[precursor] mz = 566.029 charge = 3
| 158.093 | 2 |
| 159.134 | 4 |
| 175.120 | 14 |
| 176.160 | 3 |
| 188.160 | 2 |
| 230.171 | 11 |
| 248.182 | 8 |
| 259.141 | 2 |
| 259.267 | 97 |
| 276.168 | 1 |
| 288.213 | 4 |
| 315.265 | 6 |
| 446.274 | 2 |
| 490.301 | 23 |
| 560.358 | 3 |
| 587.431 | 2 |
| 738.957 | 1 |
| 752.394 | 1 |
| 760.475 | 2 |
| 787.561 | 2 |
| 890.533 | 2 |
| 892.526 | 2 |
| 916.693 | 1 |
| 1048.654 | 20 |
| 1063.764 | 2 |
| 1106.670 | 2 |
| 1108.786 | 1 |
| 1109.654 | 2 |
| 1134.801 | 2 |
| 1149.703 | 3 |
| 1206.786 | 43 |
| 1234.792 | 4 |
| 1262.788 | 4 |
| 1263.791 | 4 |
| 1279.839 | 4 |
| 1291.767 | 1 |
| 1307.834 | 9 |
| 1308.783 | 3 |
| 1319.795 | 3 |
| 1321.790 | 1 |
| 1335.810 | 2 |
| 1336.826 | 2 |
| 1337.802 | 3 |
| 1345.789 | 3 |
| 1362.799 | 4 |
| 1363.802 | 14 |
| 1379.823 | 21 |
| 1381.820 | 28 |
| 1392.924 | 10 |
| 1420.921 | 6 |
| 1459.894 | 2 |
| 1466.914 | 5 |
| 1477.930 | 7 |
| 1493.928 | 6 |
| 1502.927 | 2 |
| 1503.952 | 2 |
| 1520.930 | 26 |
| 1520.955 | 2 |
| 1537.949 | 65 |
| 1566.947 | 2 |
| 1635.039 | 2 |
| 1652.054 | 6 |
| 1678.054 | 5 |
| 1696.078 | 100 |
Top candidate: (+229.16)-K(+229.16)K(+229.16)FDTLTR (99%)
PTMs: a TMT 6/10/11-plex tag on the N-terminus, a TMT 6/10/11-plex tag on K1 and a TMT 6/10/11-plex tag on K2; Molecular formula: C69[13C]12H137N16[15N]3O19; Calculated mass: 1695.0652 Da; Explained intensity: 38%; Backbone bonds with an ion: 6 of 7; Protein match: DEAD-box ATP-dependent RNA helicase CshA (cshA, P96614); Residues: 227-234; Species: Bacillus subtilis
Assignments: parent (1696.078); b4 (1206.786); y4 (490.301); y1 (175.120); whole tag (230.171); a6 (1392.924); b5 (1307.834); b6 (1420.921); a5 (1279.839); parent-NH3+++ (560.358); y2-NH3 (259.141); y7 (1109.654); b1 (587.431); y1-NH3 (158.093); b7-H2O (1503.952); a3 (1063.764); a2 (916.693); y6 (752.394); y2 (276.168)

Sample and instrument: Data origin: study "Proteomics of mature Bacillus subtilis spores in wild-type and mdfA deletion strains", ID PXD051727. The sample under study is from Bacillus subtilis PY79. Recorded for this sample: strain: PY79; material: mature spores; extract: high pH reversed-phase peptide fraction; fraction: 8. Digestion of the proteins employed trypsin. Run on Orbitrap Fusion.